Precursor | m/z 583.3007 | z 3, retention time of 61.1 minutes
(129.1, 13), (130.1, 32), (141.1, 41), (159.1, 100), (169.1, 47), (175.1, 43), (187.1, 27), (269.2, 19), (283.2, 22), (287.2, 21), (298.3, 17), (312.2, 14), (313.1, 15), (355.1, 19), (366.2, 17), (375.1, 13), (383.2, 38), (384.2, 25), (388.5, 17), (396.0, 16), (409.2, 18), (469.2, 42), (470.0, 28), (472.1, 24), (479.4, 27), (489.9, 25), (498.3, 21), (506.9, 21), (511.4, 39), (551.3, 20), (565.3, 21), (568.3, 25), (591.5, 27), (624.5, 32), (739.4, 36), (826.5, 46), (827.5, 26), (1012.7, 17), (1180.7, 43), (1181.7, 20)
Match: APANTLPAWSDLQAHR
ID confidence: 99%
Other contenders: none in contention
Error: +0.1 ppm
Cleavages seen: 10 of 15
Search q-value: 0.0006
Peak labels:
- a(2)+, 141.1
- immonium W, 159.1
- b(2)+, 169.1
- y(1)+, 175.1
- y(2)+, 312.2
- y(3)-NH3+, 366.2
- y(3)+, 383.2
- y(8)++, 506.9
- y(4)+, 511.4
- b(6)-NH3+, 551.3
- b(6)+, 568.3
- y(5)+, 624.5
- y(6)+, 739.4
- y(7)+, 826.5
- y(7)+ iso1, 827.5
- y(8)+, 1012.7
- y(10)+, 1180.7
- y(10)+ iso1, 1181.7

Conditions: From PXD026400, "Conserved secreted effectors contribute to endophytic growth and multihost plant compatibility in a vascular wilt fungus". Sample origin: Fusarium oxysporum f. sp. lycopersici 4287. Experimental condition: strain: 4287; extract: secreted proteins, 3 kDa cutoff concentrate, in-gel trypsin digest. Proteolysis was carried out with trypsin. Spectra were acquired on LTQ Orbitrap Elite. Low-resolution MS/MS; allow 0.5 m/z on fragment masses.